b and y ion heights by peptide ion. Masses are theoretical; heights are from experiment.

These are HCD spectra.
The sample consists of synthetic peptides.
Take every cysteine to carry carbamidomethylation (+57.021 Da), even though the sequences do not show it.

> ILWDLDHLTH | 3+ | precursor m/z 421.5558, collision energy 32
* (156.08 100) (y1)
* (227.18 18) (b2)
* (254.14 7) (y4²⁺)
* (257.12 37) (y2)
* (368.19 10) (y6²⁺)
* (370.21 22) (y3)
* (425.71 18) (y7²⁺)
* (507.27 24) (y4)
* (518.75 26) (y8²⁺)
* (575.29 7) (y9²⁺)
* (622.29 43) (y5)
* (735.38 41) (y6)
* (850.41 65) (y7)

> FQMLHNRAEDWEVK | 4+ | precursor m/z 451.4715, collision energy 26
* (147.11 69) (y1)
* (246.18 96) (y2)
* (276.13 42) (b2)
* (375.22 4) (y3)
* (407.17 12) (b3)
* (428.54 35) (y10³⁺)
* (466.24 19) (y11³⁺)
* (509.92 100) (y12³⁺)
* (516.76 4) (y8²⁺)
* (552.60 38) (y13³⁺)
* (561.30 31) (y4)
* (564.27 12) (b9²⁺)
* (573.78 69) (y9²⁺)
* (621.79 54) (b10²⁺)
* (642.31 88) (y10²⁺)
* (698.85 46) (y11²⁺)
* (714.83 38) (b11²⁺)
* (764.37 4) (y12²⁺)
* (779.35 19) (b12²⁺)

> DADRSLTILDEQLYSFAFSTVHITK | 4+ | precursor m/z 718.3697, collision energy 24
* (436.73 15) (b8²⁺)
* (493.27 15) (b9²⁺)
* (498.30 8) (y4)
* (550.78 15) (b10²⁺)
* (615.30 8) (b11²⁺)
* (619.33 15) (y11²⁺)
* (658.32 23) (b6)
* (667.01 31) (y17³⁺)
* (679.33 15) (b12²⁺)
* (700.86 62) (y12²⁺)
* (757.41 46) (y13²⁺)
* (759.36 46) (b7)
* (785.45 8) (y7)
* (821.44 31) (y14²⁺)
* (872.45 92) (b8)
* (885.96 31) (y15²⁺)
* (932.52 15) (y8)
* (943.47 100) (y16²⁺)
* (985.53 31) (b9)
* (1000.01 54) (y17²⁺)
* (1003.56 15) (y9)
* (1056.55 15) (y18²⁺)
* (1100.56 8) (b10)
* (1237.66 8) (y11)

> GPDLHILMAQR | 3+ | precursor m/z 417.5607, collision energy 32
* (155.08 7) (b2)
* (175.12 100) (y1)
* (270.11 7) (b3)
* (303.18 10) (y2)
* (374.21 24) (y3)
* (434.74 21) (y7²⁺)
* (491.29 3) (y8²⁺)
* (505.26 55) (y4)
* (520.25 10) (b5)
* (548.80 10) (y9²⁺)
* (618.34 59) (y5)
* (731.42 38) (y6)

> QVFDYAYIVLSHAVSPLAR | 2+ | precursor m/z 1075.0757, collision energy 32
* (175.12 24) (y1)
* (228.13 27) (b2)
* (456.29 30) (y4)
* (490.23 16) (b4)
* (543.32 46) (y5)
* (713.43 43) (y7)
* (724.33 19) (b6)
* (850.49 41) (y8)
* (937.52 100) (y9)
* (1050.61 84) (y10)
* (1149.67 92) (y11)
* (1262.76 62) (y12)
* (1425.82 62) (y13)
* (1496.86 30) (y14)
* (1774.95 19) (y16)
* (1922.02 14) (y17)

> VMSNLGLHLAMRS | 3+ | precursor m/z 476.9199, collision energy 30
* (106.05 4) (y1)
* (231.12 11) (b2)
* (262.15 4) (y2)
* (318.15 2) (b3)
* (357.69 18) (y6²⁺)
* (393.19 7) (y3)
* (414.23 4) (y7²⁺)
* (442.74 15) (y8²⁺)
* (464.23 21) (y4)
* (499.28 19) (y9²⁺)
* (556.31 16) (y10²⁺)
* (577.31 27) (y5)
* (599.82 100) (y11²⁺)
* (665.34 36) (y12²⁺)
* (714.37 34) (y6)
* (715.38 11) (b7)
* (827.46 7) (y7)
* (884.48 31) (y8)
* (997.56 6) (y9)
* (1111.60 2) (y10)

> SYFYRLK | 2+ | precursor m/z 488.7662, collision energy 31
* (147.11 5) (y1)
* (251.10 21) (b2)
* (260.20 2) (y2)
* (363.72 17) (y5²⁺)
* (398.17 2) (b3)
* (416.30 6) (y3)
* (445.25 12) (y6²⁺)
* (579.36 34) (y4)
* (717.34 4) (b5)
* (726.43 100) (y5)
* (830.42 1) (b6)
* (889.49 3) (y6)

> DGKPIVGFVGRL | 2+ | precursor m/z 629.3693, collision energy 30
* (301.15 11) (b3)
* (345.22 2) (y3)
* (398.20 3) (b4)
* (444.29 2) (y4)
* (479.30 17) (y9²⁺)
* (511.29 5) (b5)
* (543.35 7) (y10²⁺)
* (563.82 1) (b11²⁺)
* (571.86 6) (y11²⁺)
* (591.36 3) (y5)
* (610.36 6) (b6)
* (648.38 26) (y6)
* (747.45 20) (y7)
* (860.54 6) (y8)
* (957.59 100) (y9)

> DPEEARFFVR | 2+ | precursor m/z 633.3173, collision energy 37
* (175.12 15) (y1)
* (213.09 2) (b2)
* (274.19 1) (y2)
* (342.13 2) (b3)
* (398.23 13) (y6²⁺)
* (421.26 1) (y3)
* (462.76 8) (y7²⁺)
* (527.28 2) (y8²⁺)
* (568.32 5) (y4)
* (575.80 100) (y9²⁺)

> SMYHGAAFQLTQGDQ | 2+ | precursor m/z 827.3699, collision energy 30
* (147.08 100) (y1)
* (219.08 3) (b2)
* (262.10 34) (y2)
* (319.12 26) (y3)
* (447.18 29) (y4)
* (497.22 13) (b9²⁺)
* (519.20 19) (b4)
* (548.23 34) (y5)
* (576.22 18) (b5)
* (604.28 6) (b11²⁺)
* (647.26 37) (b6)
* (661.32 9) (y6)
* (696.82 3) (b13²⁺)
* (718.30 52) (b7)
* (789.37 4) (y7)
* (865.37 40) (b8)
* (936.44 3) (y8)
* (993.42 72) (b9)
* (1078.52 14) (y10)
* (1106.51 48) (b10)
* (1207.56 18) (b11)
* (1335.61 16) (b12)
* (1392.64 6) (b13)
* (1507.66 8) (b14)

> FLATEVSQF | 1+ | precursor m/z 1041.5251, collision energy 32
* (261.16 100) (b2)
* (294.14 36) (y2)
* (332.20 77) (b3)
* (381.18 38) (y3)
* (433.24 37) (b4)
* (562.29 49) (b5)
* (661.36 22) (b6)

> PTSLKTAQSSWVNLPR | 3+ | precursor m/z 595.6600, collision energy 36
* (175.12 13) (y1)
* (199.11 18) (b2)
* (272.17 45) (y2)
* (286.14 9) (b3)
* (385.26 17) (y3)
* (399.22 14) (b4)
* (499.30 100) (y4)
* (527.32 7) (b5)
* (598.37 100) (y5)
* (628.37 2) (b6)
* (693.88 14) (y12²⁺)
* (699.40 3) (b7)
* (784.45 57) (y6)
* (793.94 3) (y14²⁺)
* (827.46 4) (b8)
* (871.48 42) (y7)
* (914.49 3) (b9)
* (958.51 59) (y8)
* (1001.53 12) (b10)
* (1086.57 27) (y9)
* (1157.61 26) (y10)
* (1258.65 38) (y11)
* (1386.75 4) (y12)